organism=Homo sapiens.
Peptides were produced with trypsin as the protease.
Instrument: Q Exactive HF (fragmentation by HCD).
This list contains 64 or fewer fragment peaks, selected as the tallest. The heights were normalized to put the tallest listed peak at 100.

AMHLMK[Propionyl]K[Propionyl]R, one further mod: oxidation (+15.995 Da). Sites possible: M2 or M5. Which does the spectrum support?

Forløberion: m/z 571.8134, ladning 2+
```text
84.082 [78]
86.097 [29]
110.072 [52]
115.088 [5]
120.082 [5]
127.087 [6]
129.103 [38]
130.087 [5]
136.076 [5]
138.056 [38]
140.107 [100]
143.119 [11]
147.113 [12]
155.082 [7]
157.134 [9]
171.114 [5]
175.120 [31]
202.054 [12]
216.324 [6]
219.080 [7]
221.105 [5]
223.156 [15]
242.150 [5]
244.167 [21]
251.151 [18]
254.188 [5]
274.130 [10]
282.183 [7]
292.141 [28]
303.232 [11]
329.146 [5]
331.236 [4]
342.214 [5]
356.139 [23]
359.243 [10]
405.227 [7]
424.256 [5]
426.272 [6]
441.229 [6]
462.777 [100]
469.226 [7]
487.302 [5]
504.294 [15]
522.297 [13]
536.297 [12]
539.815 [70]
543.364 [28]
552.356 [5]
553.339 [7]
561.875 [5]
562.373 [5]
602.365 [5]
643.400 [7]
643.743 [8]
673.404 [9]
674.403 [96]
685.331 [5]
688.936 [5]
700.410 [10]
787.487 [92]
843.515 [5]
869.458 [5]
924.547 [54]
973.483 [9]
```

Localized to M2: AM[Oxidation]HLMK[Propionyl]K[Propionyl]R. M2 accounts for y6 2+ at 462.777, y4 at 674.403 and y5 at 787.487, which M5 cannot do.

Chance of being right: 90%
Peak labels:
* 86.097 = immonium L/I
* 110.072 = immonium H
* 155.082 = b2-CH4SO
* 175.120 = y1
* 219.080 = b2
* 223.156 = internal HL-CO
* 251.151 = internal HL
* 292.141 = b3-CH4SO
* 342.214 = y2-NH3
* 356.139 = b3
* 359.243 = y2
* 405.227 = b4-CH4SO
* 441.229 = a4
* 462.777 = y6 2+
* 469.226 = b4
* 504.294 = y7-CH4SO 2+
* 536.297 = y7 2+
* 539.815 = parent-CH4SO 2+
* 543.364 = y3
* 674.403 = y4
* 787.487 = y5
* 924.547 = y6